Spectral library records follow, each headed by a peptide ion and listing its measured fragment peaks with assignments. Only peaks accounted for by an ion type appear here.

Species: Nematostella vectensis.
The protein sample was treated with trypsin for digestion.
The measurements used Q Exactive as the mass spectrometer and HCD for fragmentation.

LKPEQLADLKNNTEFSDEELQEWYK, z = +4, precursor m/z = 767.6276
	242.187 54 b2
	310.176 79 y2
	355.160 22 PEQ internal
	433.718 14 y6++
	496.257 58 y3
	625.298 86 y4
	654.307 16 PEQLAD internal
	736.320 52 y5-NH3
	753.360 100 y5
	797.925 71 b14++
	849.402 27 y6-NH3
	866.438 97 y6
	871.451 23 b15++
	895.490 17 b8
	914.970 16 b16++
	963.469 23 b17-H2O++
	972.480 57 b17++
	977.482 17 y7-H2O
	995.483 58 y7
	1037.003 31 b18++
	1101.536 65 b19++
	1326.592 24 y10
Match confidence: almost certain, 99%

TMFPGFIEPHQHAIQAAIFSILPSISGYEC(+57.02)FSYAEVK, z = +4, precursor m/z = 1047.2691
	298.175 11 LPS internal
	357.214 16 y3-H2O
	375.224 12 y3
	380.164 23 b3
	385.209 18 PSIS internal
	446.261 27 y4
	544.278 12 PGFIE internal
	605.292 7 PSISGY internal
	609.324 19 y5
	626.310 10 b17+++
	696.355 32 y6
	843.424 22 y7
	867.928 7 b15++
	868.432 10 b15++ isotope
	868.896 62 y15++
	903.445 22 b16++
	925.445 16 y16++
	938.961 74 b17++
	986.993 7 b18-NH3++
	995.504 67 b18++
	1003.454 45 y8
	1069.038 28 b19++
	1103.548 73 b20-H2O++
	1112.554 40 b20++
	1132.497 44 y9
	1160.090 41 b21-H2O++
	1169.096 15 b21++
	1216.632 8 b22-H2O++
	1225.647 27 b22++
	1295.560 25 y10
	1352.581 68 y11
	1439.615 83 y12
	1552.708 9 y13
	1639.724 10 y14
	1718.776 9 y15-H2O
	1736.785 100 y15
Match confidence: almost certain, 99%

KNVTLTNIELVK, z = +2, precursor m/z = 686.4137
	101.108 9 a1
	129.102 100 y1-H2O
	130.086 15 y1-NH3
	147.113 33 y1
	226.119 17 b2-NH3
	243.147 10 b2
	246.181 17 y2
	324.203 8 b3-H2O
	325.189 5 b3-NH3
	342.214 10 b3
	359.267 7 y3
	442.765 5 b8++
	488.311 6 y4
	556.350 6 b5
	677.897 20 precursor-NH3++
	816.484 15 y7
	884.523 7 b8
	929.569 13 y8
	1013.562 11 b9
	1030.617 26 y9
	1126.644 11 b10
	1129.681 18 y10
	1225.718 5 b11
	1243.729 20 y11
Match confidence: almost certain, 99%

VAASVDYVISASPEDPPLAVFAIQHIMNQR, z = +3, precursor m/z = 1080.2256
	242.150 4 b3
	279.097 10 DY internal
	311.170 4 b4-H2O
	342.128 4 PED internal
	378.166 14 VDY internal
	548.256 5 y4
	661.346 4 y5
	688.327 3 b7-H2O
	706.342 5 b7
	787.394 5 b8-H2O
	798.400 5 y6
	805.406 4 b8
	867.976 100 y15++
	926.466 10 y7
	1038.536 32 y18++
	1082.046 13 y19++
	1110.582 5 y9
	1117.565 5 y20++
	1161.092 11 y21++
	1217.622 4 y22++
	1257.653 11 y10
	1258.639 9 y23-NH3++
	1356.734 5 y11
	1397.721 4 y25-NH3++
	1734.938 20 y15
Match confidence: almost certain, 99%